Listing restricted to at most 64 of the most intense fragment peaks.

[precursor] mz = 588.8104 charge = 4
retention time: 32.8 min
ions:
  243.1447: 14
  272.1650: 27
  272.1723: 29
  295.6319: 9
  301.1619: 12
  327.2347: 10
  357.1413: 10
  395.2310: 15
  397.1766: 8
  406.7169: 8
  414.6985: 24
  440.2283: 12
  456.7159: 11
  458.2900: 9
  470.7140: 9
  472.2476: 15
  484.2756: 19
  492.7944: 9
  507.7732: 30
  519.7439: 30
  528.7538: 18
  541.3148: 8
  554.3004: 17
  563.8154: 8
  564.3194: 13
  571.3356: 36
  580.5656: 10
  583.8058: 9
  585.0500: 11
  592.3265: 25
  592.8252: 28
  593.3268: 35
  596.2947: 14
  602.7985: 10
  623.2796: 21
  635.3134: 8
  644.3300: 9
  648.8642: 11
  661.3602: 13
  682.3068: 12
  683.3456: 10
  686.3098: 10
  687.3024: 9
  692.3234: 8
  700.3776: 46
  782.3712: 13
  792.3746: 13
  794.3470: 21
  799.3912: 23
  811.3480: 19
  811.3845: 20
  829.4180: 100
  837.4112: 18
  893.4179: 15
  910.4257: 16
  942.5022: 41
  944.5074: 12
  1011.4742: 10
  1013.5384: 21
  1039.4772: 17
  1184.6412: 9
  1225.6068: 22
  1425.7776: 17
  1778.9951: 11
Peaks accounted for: internal GGK at 243.1447, y(2) at 272.1723, internal PGDS at 357.1413, b(9)++ at 414.6985, b(11)-H2O++ at 519.7439, b(11)++ at 528.7538, y(5)-NH3 at 554.3004, y(10)++ at 563.8154, y(5) at 571.3356, y(11)-NH3++ at 583.8058, y(11)++ at 592.3265, y(11)++ 13C at 592.8252, y(11)++ 13C2 at 593.3268, b(7)-NH3 at 623.2796, y(12)++ at 648.8642, y(6)-NH3 at 683.3456, y(6) at 700.3776, y(7) at 829.4180, b(10)-NH3 at 910.4257, y(8) at 942.5022, y(9) at 1013.5384, b(11)-NH3 at 1039.4772, y(13) at 1425.7776
Putative IDs:
#1 QGGKPGDSTVEIGLAIEENGKPR | 95%
Formula: C99H166N30O36; Calculated monoisotopic mass: 2351.2081 Da; Mass error: +1.9 ppm; Backbone bonds with an ion: 11 of 22; Species: Caulobacter vibrioides; Observed mass: 2351.212 Da; Stretches of unproven order: Q1-T9, N19-K21, P22-R23

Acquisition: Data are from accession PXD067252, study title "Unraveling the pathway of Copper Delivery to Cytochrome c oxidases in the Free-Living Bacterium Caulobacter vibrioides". Sample source (organism): Caulobacter vibrioides NA1000. Conditions of this sample: strain: NA1000; material: whole cells. The peptides result from digestion with trypsin. These spectra were measured on timsTOF Pro.